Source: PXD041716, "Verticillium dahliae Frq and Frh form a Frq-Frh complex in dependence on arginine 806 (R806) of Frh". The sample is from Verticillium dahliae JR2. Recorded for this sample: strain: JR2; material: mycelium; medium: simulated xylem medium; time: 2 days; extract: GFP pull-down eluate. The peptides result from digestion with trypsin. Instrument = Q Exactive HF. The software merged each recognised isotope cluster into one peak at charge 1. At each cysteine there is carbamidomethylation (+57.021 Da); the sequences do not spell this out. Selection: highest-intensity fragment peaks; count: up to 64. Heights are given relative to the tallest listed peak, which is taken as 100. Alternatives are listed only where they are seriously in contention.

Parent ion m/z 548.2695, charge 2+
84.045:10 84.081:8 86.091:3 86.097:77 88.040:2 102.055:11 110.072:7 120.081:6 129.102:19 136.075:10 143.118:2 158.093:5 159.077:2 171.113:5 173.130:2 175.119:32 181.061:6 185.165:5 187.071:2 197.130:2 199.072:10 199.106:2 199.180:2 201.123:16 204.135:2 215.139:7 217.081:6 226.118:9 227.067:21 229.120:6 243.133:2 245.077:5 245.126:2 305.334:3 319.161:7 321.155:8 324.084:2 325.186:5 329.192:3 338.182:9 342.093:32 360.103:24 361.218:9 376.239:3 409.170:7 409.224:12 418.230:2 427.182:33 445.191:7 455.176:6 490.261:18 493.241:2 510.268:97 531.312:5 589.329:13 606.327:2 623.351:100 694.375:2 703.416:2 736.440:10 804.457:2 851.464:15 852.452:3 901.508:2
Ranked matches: {"EDDIITAYR": "99%"}
Molecular formula: C47H74N12O18
Calculated mass: 1094.5244 Da
Error: +0.0 ppm
Share of listed intensity explained: 70%
Protein match: Pyruvate dehydrogenase E1 component subunit alpha (BJF96_g4570, A0A2J8CZL4)
Neutral mass: 1094.524 Da
Labelled peaks:
mz,ion
175.119,y1
338.182,y2
409.224,y3
510.268,y4
623.351,y5
736.440,y6
851.464,y7
245.077,b2
360.103,b3
158.093,y1-NH3
321.155,y2-NH3
493.241,y4-NH3
606.327,y5-NH3
227.067,b2-H2O
342.093,b3-H2O
455.176,b4-H2O
102.055,a1
217.081,a2
197.130,int IT-H2O
201.123,int DI-CO
215.139,int IT
229.120,int DI
84.045,immonium E-H2O
86.097,immonium L/I
88.040,immonium D
136.075,immonium Y